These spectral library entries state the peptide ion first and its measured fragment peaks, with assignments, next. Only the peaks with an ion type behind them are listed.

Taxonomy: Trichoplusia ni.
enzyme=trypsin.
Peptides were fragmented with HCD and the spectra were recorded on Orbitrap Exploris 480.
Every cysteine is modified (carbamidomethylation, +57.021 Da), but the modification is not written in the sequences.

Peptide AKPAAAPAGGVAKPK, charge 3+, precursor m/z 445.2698
129.103	100	y(1)-H2O
141.103	13	internal PA-CO
143.082	1	internal AA
147.114	2	y(1)
157.098	1	internal GV
169.098	19	internal PA
183.114	3	b(2)-NH3
200.140	17	b(2)
214.120	4	internal AAA
226.120	2	internal PAG
226.156	4	y(2)-H2O
240.136	29	internal PAA
244.167	18	y(2)
271.688	2	y(5)²⁺
283.142	2	internal PAGG
285.157	5	internal AGGV
300.199	2	y(6)²⁺
304.183	4	b(7)²⁺
311.173	24	internal PAAA
328.710	4	y(7)²⁺
372.263	4	y(3)
378.894	3	y(13)³⁺
382.211	5	internal PAGGV
408.227	2	internal PAAAP
412.755	14	y(9)²⁺
439.268	5	b(5)
443.300	14	y(4)
448.274	2	y(10)²⁺
453.248	4	internal PAGGVA
479.264	2	internal PAAAPA
493.279	4	b(6)-NH3
510.306	16	b(6)
542.370	3	y(5)
567.838	7	y(13)²⁺
656.413	18	y(7)
678.399	1	b(8)
727.451	12	y(8)
792.441	3	b(10)
824.504	30	y(9)
891.508	2	b(11)
895.541	5	y(10)
966.579	7	y(11)
1037.614	4	y(12)
Conf.: high

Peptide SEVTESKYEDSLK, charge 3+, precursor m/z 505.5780
129.103	43	y(1)-H2O
130.087	16	y(1)-NH3
136.077	9	imm(Y)
147.114	30	y(1)
173.129	18	internal VT-CO
183.114	16	internal VT-H2O
189.088	100	a(2)
198.125	3	internal SK-H2O
199.073	3	b(2)-H2O
201.125	24	internal VT
203.104	17	internal TE-CO
216.136	13	internal SK
217.083	76	b(2)
231.100	15	internal TE
260.200	7	y(2)
318.133	5	internal TES
347.231	16	y(3)
462.259	9	y(4)
485.251	17	y(8)²⁺
540.771	13	y(9)-H2O²⁺
549.775	4	y(9)²⁺
591.297	18	y(5)
600.297	55	y(10)²⁺
640.826	3	y(11)-H2O²⁺
641.331	4	y(11)-H2O²⁺+i
649.830	31	y(11)²⁺
705.350	7	y(12)-H2O²⁺
714.358	4	y(12)²⁺
736.356	4	y(6)-H2O
754.368	48	y(6)
882.464	8	y(7)
951.487	6	y(8)-H2O
969.495	44	y(8)
1098.537	19	y(9)
1181.581	3	y(10)-H2O
1199.584	7	y(10)
Conf.: high

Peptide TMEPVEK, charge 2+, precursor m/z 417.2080
129.103	14	y(1)-H2O
130.087	9	y(1)-NH3
147.114	17	y(1)
169.135	16	internal PV-CO
197.130	21	internal PV
201.124	6	internal VE-CO
205.102	100	a(2)
209.094	5	internal EP-H2O
215.087	5	b(2)-H2O
227.106	4	internal EP
229.120	5	internal VE
233.097	26	b(2)
258.147	21	y(2)-H2O
261.092	8	internal ME
276.157	37	y(2)
308.163	4	internal EPV-H2O
326.174	19	internal EPV
358.144	3	internal MEP
375.228	9	y(3)
455.216	6	internal EPVE
472.280	65	y(4)
583.313	62	y(5)-H2O
601.324	31	y(5)
732.366	18	y(6)
Conf.: high